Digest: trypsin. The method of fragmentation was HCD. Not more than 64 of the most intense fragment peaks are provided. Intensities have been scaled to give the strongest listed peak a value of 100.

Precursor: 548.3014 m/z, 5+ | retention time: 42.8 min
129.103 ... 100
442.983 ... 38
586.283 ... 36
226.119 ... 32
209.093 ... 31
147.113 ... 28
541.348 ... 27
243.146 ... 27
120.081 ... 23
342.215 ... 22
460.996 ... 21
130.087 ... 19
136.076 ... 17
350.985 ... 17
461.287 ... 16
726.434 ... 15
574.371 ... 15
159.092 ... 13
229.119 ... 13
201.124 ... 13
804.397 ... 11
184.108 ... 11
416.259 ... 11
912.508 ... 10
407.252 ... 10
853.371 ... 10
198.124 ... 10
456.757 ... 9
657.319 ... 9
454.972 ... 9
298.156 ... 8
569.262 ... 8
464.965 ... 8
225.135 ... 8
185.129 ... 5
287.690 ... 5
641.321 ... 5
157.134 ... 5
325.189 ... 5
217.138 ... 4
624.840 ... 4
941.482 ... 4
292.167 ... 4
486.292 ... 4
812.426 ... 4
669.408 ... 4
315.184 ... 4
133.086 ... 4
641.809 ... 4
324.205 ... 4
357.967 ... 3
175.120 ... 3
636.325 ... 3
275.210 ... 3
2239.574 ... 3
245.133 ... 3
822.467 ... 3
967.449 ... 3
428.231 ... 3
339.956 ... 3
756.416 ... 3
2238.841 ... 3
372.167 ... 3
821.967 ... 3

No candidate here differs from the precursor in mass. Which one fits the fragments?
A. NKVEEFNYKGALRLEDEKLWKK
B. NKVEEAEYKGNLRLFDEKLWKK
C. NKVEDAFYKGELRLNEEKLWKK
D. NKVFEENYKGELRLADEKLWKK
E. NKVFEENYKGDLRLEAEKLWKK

C, sequence NKVEDAFYKGELRLNEEKLWKK.

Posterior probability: 0.99
Ions assigned:
y1+ +K 147.113
y2+ +K 275.210
y3+ +W 461.287
y4+ +L 574.371
y4++ 287.690
y6++ +EK 416.259
y11+++ 486.292
y13++ +GE 821.967
y18+++ 756.416
b2+ +NK 243.146
b3+ +V 342.215
b5+ +ED 586.283
b6+ +A 657.319
b7+ +F 804.397
b8+ +Y 967.449
b11++ +KGE 641.321
b16+++ 636.325
y1-H2O+ 129.103
y1-NH3+ 130.087
y6-H2O++ 407.252
b2-H2O+ 225.135
b2-NH3+ 226.119
b3-H2O+ 324.205
b3-NH3+ 325.189
b5-NH3+ 569.262
int(VE-CO) 201.124
int(VE) 229.119
int(YK) 292.167
int(WK) 315.184
imm F 120.081
imm Y 136.076
imm W 159.092
y13++ 13C 822.467